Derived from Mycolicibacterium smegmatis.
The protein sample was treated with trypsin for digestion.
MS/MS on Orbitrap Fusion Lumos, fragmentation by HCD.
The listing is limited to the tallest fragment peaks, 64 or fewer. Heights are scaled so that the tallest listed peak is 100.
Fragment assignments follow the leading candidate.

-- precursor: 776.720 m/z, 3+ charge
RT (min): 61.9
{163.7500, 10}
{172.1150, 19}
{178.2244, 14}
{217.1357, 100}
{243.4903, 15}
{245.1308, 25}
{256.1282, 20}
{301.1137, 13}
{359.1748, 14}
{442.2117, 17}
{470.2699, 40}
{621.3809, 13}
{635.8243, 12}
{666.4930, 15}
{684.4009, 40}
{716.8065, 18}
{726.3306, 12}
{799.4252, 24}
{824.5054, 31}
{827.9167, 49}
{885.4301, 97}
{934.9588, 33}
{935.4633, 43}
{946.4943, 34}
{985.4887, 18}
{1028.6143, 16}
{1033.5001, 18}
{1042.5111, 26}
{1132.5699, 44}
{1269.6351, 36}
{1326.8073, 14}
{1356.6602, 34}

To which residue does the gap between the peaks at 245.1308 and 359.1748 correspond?
The peaks are 114.0440 apart, matching asparagine (N) with residue mass 114.0429.

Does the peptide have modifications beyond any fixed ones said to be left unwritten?
Yes, record deamidation on N6.

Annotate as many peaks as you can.
| m/z | ion |
|---|---|
| 470.27 | y4 |
| 684.40 | y6 |
| 799.43 | y7 |
| 946.49 | y8 |
| 1132.57 | y9 |
| 1269.64 | y10 |
| 1356.66 | y11 |
| 827.92 | y14^2 |
| 885.43 | y15^2 |
| 934.96 | y16^2 |
| 985.49 | y17^2 |
| 1042.51 | y18^2 |
| 245.13 | b2 |
| 359.17 | b3 |
| 1033.50 | y18-H2O^2 |
| 442.21 | b4-H2O |
| 217.14 | a2 |
| 301.11 | internal N(deam)GQ |
| 935.46 | y16^2 M+1 |

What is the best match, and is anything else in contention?
MLNTVN(deam)GQISHWFDTLPTPR
Confidence in the match: firm, 99%

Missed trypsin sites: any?
The peptide contains none.

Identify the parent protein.
FAD dependent oxidoreductase (MSMEI_6299, I7FN36), residues 1 to 20.

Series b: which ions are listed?
b2 and b3.

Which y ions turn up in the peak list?
y4, y6, y7, y8, y9, y10, y11, y14, y15, y16, y17 and y18.